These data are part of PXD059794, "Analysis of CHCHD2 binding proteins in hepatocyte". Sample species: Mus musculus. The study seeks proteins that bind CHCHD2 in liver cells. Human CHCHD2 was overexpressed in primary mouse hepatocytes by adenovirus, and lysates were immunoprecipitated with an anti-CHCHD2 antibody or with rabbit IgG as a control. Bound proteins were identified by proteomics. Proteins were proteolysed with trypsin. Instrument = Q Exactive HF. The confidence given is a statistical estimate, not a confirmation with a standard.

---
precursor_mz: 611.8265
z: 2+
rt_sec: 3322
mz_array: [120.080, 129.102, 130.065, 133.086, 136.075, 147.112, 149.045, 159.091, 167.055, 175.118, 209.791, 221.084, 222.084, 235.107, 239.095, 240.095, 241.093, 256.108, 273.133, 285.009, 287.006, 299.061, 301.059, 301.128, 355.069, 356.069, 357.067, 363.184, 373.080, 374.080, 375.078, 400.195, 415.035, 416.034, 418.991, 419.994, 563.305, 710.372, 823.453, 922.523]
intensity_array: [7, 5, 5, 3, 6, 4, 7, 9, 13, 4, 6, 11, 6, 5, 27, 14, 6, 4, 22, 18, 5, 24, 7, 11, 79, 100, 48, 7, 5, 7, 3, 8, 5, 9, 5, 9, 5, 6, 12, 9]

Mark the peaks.
147.112 y1 +K | 363.184 y3 +SE | 563.305 y5 +SL | 710.372 y6 +F | 823.453 y7 +L | 922.523 y8 +V | 301.128 b2 +NW | 400.195 b3 +V | 129.102 y1-H2O | 273.133 a2 | 120.080 imm. F | 159.091 imm. W

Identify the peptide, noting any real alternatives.
NWVLFSLSEK - 0.99

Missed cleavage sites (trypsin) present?
No missed sites.

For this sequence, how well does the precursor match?
The theoretical m/z is 611.8270, which gives an error of -0.8 ppm.